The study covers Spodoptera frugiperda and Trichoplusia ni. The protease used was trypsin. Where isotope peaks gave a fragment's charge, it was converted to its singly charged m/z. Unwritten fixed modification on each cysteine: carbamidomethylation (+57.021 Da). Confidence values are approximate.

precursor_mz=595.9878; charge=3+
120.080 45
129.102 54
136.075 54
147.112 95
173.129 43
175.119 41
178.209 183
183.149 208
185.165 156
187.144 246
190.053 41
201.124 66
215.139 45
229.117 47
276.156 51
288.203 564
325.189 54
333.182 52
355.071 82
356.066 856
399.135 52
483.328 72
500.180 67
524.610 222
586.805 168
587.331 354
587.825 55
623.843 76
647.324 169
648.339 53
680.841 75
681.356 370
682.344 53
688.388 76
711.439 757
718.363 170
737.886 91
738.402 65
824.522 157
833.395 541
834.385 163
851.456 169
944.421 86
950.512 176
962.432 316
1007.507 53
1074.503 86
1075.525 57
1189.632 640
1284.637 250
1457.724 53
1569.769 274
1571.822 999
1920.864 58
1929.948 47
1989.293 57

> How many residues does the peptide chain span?
Residues: 15.

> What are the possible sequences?
KIQLLDIEDAEEIEK 99%

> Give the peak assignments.
  147.112 y1 +K
  276.156 y2 +E
  647.324 y5 +EEI
  718.363 y6 +A
  833.395 y7 +D
  962.432 y8 +E
  1075.525 y9 +I
  483.328 b4
  711.439 b6 +LD
  824.522 b7 +I
  129.102 y1-H2O
  944.421 y8-H2O

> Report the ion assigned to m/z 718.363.
The peak at m/z 718.363 comes from y6, that is, the last 6 residues (AEEIEK), charge 1+.

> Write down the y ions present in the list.
y1, y2, y5, y6, y7, y8 and y9.

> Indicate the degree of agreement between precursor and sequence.
Referenced to the computed m/z of 595.9875, the error is +0.5 ppm.